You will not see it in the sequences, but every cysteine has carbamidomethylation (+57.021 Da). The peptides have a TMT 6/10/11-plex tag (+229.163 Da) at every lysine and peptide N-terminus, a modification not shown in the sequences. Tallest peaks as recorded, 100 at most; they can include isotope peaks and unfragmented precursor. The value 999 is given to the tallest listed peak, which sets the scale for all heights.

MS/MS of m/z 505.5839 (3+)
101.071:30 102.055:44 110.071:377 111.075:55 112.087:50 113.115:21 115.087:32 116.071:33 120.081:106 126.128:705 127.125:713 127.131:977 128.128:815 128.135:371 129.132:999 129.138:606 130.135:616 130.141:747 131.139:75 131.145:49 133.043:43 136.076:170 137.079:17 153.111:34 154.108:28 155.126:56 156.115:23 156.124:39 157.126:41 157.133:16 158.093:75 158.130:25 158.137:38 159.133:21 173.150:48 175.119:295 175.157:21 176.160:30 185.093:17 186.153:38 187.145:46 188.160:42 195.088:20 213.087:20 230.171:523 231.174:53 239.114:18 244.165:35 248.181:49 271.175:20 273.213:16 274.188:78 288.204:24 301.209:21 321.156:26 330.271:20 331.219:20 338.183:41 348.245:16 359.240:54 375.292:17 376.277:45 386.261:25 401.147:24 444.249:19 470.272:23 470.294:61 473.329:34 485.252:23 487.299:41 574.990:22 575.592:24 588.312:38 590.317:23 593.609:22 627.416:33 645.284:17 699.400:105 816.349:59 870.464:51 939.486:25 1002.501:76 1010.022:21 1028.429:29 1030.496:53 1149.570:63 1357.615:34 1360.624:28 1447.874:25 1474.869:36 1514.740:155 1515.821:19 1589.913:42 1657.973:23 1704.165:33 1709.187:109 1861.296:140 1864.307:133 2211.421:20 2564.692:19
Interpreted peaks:
m/z 112.087: imm R-17
m/z 120.081: imm F
m/z 126.128: reporter
m/z 127.125: reporter
m/z 127.131: reporter
m/z 128.128: reporter
m/z 128.135: reporter
m/z 129.132: reporter
m/z 129.138: reporter
m/z 130.135: reporter
m/z 130.141: reporter
m/z 131.139: reporter
m/z 131.145: reporter
m/z 133.043: imm C(cam)
m/z 136.076: imm Y
m/z 137.079: imm Y M+1
m/z 158.093: y1-17
m/z 175.119: y1
m/z 230.171: tag ion
m/z 231.174: tag ion M+1
m/z 244.165: b2(2+)
m/z 321.156: y2-17
m/z 331.219: b1
m/z 338.183: y2
m/z 470.294: b2-17
m/z 485.252: y3
m/z 645.284: y4
m/z 699.400: b4
m/z 816.349: y6
m/z 870.464: b6
m/z 1002.501: a7
m/z 1028.429: y8
m/z 1030.496: b7
m/z 1514.740: precursor
Call: TRPDGNCFYR, probability 0.99
Error: -0.0 ppm
Matched intensity: 77%
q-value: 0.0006
Taxon: Homo sapiens
Neutral mass: 1513.730 Da
Order not shown by the fragments: P3-D4, G5-N6

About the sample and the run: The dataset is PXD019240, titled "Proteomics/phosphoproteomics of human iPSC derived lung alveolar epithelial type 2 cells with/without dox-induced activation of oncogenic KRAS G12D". The analysed material came from Homo sapiens. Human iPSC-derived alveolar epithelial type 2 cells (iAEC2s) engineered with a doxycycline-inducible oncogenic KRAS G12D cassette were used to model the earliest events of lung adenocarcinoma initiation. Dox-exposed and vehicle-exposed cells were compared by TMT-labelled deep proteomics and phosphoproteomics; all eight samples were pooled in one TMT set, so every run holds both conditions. The proteins were cleaved with trypsin. The measurements were made on Q Exactive HF-X. Peaks come from MaxQuant's processed lists, in which most multiply charged fragments are given as 1+.